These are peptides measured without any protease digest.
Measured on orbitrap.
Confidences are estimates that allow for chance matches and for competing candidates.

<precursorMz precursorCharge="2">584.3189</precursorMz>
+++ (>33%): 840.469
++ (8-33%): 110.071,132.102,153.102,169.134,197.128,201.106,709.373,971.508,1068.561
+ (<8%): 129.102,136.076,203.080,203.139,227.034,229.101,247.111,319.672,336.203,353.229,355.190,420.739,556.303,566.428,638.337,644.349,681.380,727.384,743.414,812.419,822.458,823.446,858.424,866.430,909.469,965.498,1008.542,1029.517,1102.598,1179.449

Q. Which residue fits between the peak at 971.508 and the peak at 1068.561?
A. Measured gap 97.053 versus residue mass 97.053: a match to proline (P).

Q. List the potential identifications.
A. {"VPMPVRGGGGGAL": "99%"}

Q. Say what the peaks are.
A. y10 (840.469), y11 (971.508), PM-CO internal (201.106), y12 (1068.561), b2 (197.128), a2 (169.134), y1 (132.102), PM internal (229.101), y10-NH3 (823.446), b11 (965.498), y10 2+ (420.739), y8 (644.349), y9 (743.414), PVR internal (353.229), y2 (203.139)